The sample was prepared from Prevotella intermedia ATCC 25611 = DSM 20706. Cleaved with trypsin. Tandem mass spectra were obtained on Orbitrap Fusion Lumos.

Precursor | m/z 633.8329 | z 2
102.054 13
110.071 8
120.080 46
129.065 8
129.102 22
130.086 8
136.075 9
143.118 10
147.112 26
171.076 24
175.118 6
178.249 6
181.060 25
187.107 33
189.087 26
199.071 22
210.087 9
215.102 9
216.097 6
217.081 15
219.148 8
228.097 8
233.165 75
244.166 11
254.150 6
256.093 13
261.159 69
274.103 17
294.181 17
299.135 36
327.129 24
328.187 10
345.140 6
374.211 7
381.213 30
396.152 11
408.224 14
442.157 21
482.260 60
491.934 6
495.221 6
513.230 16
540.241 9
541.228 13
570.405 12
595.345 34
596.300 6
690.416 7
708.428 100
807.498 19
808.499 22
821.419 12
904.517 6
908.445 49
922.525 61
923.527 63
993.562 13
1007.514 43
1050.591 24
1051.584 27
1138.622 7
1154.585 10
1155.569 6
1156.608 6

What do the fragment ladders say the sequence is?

The precursor has m/z 633.8329 and charge 2+, which gives a neutral mass of 1265.651 Da.

y ladder as read from the C-terminus, with water plus a proton (19.018) as the base:
y1 147.112: +128.094 = K
y2 294.181: +147.069 = F
y3 381.213: +87.032 = S
y4 482.260: +101.047 = T
y5 595.345: +113.085 = L/I
y6 708.428: +113.083 = L/I
y7 807.498: +99.070 = V
y8 922.525: +115.027 = possibly D
y9 993.562: +71.037 = A
y10 1050.591: +57.029 = G
Whole peptide (MH+) minus the last y ion: 216.07 = tentatively D + T, or E + S, order unknown

b series, N-terminal end first, starting from the mass of a proton (1.007):
b2 217.081: +216.074 = tentatively D + T, or E + S, order unknown
b3 274.103: +57.022 = G
b4 345.140: +71.037 = A

So far the sequence reads <216.074>GA<115.027>VLLTSFK, with masses in place of the unread parts. L = Leu or Ile.

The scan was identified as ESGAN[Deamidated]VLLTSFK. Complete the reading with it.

216.074 Da is ES, whose residues add up to 216.075.
115.027 Da is N[Deamidated], whose residues add up to 115.027.
Its calculated mass is 1265.650 Da, and the precursor gives 1265.651.

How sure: 0.99
Peak labels: a1 = 102.054, imm(F) = 120.080, int. GA = 129.065, y1-H2O = 129.102, y1-NH3 = 130.086, y1 = 147.112, int. N[Deamidated]V-CO = 187.107, a2 = 189.087, b2-H2O = 199.071, int. N[Deamidated]V = 215.102, int. SGA = 216.097, b2 = 217.081, b3-H2O = 256.093, b3 = 274.103, y2 = 294.181, b4-H2O = 327.129, int. N[Deamidated]VL = 328.187, b4 = 345.140, y3 = 381.213, b5-H2O = 442.157, y4 = 482.260, b6-H2O = 541.228, y5 = 595.345, y6-H2O = 690.416, y6 = 708.428, y7 = 807.498, y8-H2O = 904.517, y8 = 922.525, y8 13C = 923.527, y9 = 993.562, y10 = 1050.591